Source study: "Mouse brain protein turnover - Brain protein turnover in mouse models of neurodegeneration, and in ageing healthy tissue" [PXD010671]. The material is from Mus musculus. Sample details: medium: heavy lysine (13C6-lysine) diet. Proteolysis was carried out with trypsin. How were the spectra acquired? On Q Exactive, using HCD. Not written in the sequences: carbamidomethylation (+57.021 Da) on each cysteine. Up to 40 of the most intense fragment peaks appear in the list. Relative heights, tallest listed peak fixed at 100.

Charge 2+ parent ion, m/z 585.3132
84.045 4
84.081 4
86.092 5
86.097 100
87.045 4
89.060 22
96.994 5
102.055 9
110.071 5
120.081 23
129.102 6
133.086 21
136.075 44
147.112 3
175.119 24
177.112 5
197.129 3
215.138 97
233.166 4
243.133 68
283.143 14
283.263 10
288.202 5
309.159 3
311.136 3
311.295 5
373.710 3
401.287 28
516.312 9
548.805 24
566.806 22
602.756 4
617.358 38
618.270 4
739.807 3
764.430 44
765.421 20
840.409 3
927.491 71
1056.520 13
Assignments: 86.097 = imm(L/I), 215.138 = a(2), 927.491 = y(7), 243.133 = b(2), 764.430 = y(6), 136.075 = imm(Y), 617.358 = y(5), 401.287 = y(3), 175.119 = y(1), 120.081 = imm(F), 283.143 = int. YF-CO, 1056.520 = y(8), 516.312 = y(4), 102.055 = imm(E), 288.202 = y(2), 84.045 = imm(E-H2O), 373.710 = y(6)-H2O(2+), 311.136 = int. YF
Shortlist:
  LEYFTDILR: secure, 99%
Modifications: none; Formula: C55H84N12O16; Calculated mass: 1168.6128 Da; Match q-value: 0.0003; Observed mass: 1168.612 Da